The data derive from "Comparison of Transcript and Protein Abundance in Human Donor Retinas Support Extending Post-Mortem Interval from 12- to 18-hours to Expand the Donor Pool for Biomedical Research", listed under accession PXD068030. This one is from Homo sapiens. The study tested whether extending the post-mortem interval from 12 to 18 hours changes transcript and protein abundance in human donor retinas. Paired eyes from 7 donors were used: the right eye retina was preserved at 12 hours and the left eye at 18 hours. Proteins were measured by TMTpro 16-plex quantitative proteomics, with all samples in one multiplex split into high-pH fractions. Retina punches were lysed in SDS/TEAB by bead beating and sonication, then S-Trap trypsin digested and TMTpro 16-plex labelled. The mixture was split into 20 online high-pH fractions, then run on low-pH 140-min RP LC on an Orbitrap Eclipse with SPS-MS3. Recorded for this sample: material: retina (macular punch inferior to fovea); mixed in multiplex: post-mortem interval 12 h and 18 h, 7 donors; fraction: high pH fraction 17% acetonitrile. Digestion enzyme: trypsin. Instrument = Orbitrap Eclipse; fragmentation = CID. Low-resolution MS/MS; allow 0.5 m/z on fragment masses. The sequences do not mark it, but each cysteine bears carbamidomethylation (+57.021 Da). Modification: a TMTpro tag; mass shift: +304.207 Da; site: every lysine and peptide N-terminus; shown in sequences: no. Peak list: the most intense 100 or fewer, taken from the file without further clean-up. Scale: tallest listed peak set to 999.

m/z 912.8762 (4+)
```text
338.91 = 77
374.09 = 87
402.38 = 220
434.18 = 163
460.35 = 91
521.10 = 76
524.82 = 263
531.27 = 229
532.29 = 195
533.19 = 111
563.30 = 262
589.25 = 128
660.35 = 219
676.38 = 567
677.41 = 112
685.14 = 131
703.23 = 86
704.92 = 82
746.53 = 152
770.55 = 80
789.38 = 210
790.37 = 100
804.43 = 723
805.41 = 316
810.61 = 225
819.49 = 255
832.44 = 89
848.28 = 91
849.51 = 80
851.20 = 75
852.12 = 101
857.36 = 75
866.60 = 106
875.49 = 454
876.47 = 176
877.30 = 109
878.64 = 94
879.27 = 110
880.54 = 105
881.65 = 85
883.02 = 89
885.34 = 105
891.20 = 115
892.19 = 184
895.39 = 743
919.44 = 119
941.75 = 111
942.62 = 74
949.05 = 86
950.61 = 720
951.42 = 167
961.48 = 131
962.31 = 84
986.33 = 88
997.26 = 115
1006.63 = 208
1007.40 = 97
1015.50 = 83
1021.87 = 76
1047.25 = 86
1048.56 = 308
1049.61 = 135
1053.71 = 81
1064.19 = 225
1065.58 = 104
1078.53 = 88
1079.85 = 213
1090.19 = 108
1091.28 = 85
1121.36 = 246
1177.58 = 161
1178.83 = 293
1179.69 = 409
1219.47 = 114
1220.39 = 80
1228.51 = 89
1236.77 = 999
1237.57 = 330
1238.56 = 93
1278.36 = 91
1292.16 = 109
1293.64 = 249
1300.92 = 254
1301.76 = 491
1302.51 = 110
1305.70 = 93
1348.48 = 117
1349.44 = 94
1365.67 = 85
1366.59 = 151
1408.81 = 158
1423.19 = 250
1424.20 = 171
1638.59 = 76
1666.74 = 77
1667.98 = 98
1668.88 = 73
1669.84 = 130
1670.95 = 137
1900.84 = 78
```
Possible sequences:
1. EEIQDEEDDDDYVEEGEEEEEEEEGGLR (prob. 0.99)
PTMs: only the fixed ones; Mass error: +0.8 ppm; Matched intensity: 47%; Cleavages seen: 18 of 27; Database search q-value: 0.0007; Order taken from the database: Y12-V13, G16-E19, G25-R28
Peak annotations:
  338.91 b3^2
  402.38 y4
  434.18 b1
  531.27 y5
  563.30 b2
  660.35 y6
  676.38 b3
  677.41 b3+i
  746.53 y13^2
  789.38 y7
  790.37 y7+i
  804.43 b4
  805.41 b4+i
  875.49 y15^2
  919.44 b5
  950.61 b13^2
  1006.63 y17^2
  1048.56 b6
  1049.61 b6+i
  1064.19 y18^2
  1121.36 y19^2
  1177.58 b7
  1178.83 y20^2
  1236.77 y21^2 or b18^2
  1300.92 y22^2
  1301.76 b19^2
  1365.67 y23^2
  1423.19 y24^2